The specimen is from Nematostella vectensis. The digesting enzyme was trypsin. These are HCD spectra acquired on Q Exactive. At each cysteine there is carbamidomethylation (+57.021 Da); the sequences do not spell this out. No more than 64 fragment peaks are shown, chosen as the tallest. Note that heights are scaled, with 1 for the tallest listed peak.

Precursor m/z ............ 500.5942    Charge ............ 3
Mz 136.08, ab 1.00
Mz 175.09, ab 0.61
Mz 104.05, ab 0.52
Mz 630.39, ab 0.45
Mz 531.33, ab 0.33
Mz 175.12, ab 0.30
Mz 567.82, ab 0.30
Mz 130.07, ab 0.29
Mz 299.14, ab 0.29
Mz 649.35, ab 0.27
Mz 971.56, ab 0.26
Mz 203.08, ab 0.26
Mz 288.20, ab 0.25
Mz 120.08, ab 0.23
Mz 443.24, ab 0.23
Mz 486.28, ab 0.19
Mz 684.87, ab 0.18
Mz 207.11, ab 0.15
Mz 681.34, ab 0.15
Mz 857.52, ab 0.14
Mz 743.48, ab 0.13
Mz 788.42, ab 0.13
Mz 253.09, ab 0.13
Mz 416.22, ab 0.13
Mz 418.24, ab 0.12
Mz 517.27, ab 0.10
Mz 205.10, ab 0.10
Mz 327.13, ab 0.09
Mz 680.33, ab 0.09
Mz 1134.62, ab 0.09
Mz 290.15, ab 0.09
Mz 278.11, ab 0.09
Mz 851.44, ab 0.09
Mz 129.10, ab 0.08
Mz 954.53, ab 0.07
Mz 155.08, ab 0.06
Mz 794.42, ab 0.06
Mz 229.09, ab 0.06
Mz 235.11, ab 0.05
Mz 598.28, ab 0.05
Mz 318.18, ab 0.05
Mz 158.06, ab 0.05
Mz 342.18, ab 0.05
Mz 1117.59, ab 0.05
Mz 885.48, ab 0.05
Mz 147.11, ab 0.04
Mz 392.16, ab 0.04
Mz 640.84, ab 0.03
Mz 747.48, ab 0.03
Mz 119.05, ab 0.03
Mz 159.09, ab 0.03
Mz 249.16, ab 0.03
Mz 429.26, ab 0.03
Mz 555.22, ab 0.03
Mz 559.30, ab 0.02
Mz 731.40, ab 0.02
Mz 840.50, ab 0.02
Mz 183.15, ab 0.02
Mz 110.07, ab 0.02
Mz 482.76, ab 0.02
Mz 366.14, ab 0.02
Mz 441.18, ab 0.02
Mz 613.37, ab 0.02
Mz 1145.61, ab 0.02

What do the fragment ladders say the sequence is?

At charge 3+, a precursor m/z of 500.5942 gives a neutral mass of 1498.761 Da.

y series from the C-terminal end, starting value H2O + H+ (19.018):
y1 175.12: +156.10 = R
y2 290.15: +115.03 = D
y3 418.24: +128.09 = K
y4 531.33: +113.09 = L/I
y5 630.39: +99.06 = V
y6 743.48: +113.09 = L/I
y7 857.52: +114.04 = N
y8 971.56: +114.04 = N
y9 1134.62: +163.06 = Y
Final y -> MH+: 365.15 = unidentified residues

b series (read from the N-terminus; start 1.007, a proton):
b2 203.08: +202.07 = a gap that fits A + M, or D + S (order open)
b3 366.14: +163.06 = Y

Result: <gap 202.07>YYNNLVLKDR, incomplete where a mass is shown. Any L could be I.

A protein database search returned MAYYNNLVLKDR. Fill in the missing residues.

MA accounts for the 202.07 gap (calc. 202.078).
Total: 1498.760 Da calculated, 1498.761 Da from the precursor.

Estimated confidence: very high
Peak annotations: y1 at 175.12 | y2 at 290.15 | y3 at 418.24 | y4 at 531.33 | y5 at 630.39 | y6 at 743.48 | y7 at 857.52 | y7 2+ at 429.26 | y8 at 971.56 | y8 2+ at 486.28 | y9 at 1134.62 | y9 2+ at 567.82 | y10 2+ at 649.35 | y11 2+ at 684.87 | b2 at 203.08 | b3 at 366.14 | y5-NH3 at 613.37 | y7-NH3 at 840.50 | y8-NH3 at 954.53 | y9-NH3 at 1117.59 | y9-NH3 2+ at 559.30 | y10-NH3 2+ at 640.84 | a2 at 175.09 | int. AY-CO at 207.11 | int. NN at 229.09 | int. AY at 235.11 | int. YN at 278.11 | int. YY-CO at 299.14 | int. YY at 327.13 | int. NNL at 342.18 | int. YNN at 392.16 | int. YYN at 441.18 | int. YYNN at 555.22 | immonium M at 104.05 | immonium Y at 136.08